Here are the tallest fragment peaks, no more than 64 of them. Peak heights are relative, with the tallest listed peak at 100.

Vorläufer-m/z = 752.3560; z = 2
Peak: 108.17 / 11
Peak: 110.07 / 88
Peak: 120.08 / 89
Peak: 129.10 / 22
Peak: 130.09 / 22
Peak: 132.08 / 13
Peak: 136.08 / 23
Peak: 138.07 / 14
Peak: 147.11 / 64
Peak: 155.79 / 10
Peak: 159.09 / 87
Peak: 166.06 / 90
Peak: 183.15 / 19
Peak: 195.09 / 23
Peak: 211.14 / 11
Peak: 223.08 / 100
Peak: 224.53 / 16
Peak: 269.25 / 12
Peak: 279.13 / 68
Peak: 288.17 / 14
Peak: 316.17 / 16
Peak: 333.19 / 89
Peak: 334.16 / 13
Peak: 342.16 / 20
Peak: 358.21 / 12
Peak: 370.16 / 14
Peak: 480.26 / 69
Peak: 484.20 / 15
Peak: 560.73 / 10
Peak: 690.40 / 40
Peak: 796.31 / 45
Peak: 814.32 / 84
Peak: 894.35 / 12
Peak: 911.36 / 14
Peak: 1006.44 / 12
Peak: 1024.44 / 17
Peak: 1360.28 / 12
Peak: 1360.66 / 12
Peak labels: y1 at 147.11; y2 at 333.19; y3 at 480.26; y5 at 690.40; b1 at 166.06; b2 at 223.08; b3 at 370.16; b4 at 484.20; b7 at 814.32; b8 at 911.36; b9 at 1024.44; y1-H2O at 129.10; y1-NH3 at 130.09; y2-NH3 at 316.17; b7-H2O at 796.31; b8-NH3 at 894.35; b9-H2O at 1006.44; a1 at 138.07; a2 at 195.09; a3 at 342.16; PI-CO internal at 183.15; PI internal at 211.14; FW internal at 334.16; PIF internal at 358.21; H immonium at 110.07; F immonium at 120.08; W immonium at 159.09
Proposed peptide: (fo)-HGFNDTNPIFWK - 85% / something else - 15%
Modified residues: formylation on the N-terminus | Formula: C71H94N18O19 | Theoretical neutral mass: 1502.6943 Da | Precursor mass error: +2.1 ppm | Bond coverage: 9 of 11 | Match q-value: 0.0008 | From protein: Proteasome subunit beta (SMACR_02780, A0A8S8ZVE2) | Position in protein: 257-268

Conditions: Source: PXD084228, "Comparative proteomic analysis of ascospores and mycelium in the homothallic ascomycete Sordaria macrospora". Sample origin: Sordaria macrospora. Peptides were produced with trypsin as the protease. The mass spectrometer used was Q Exactive HF, with HCD as the fragmentation method.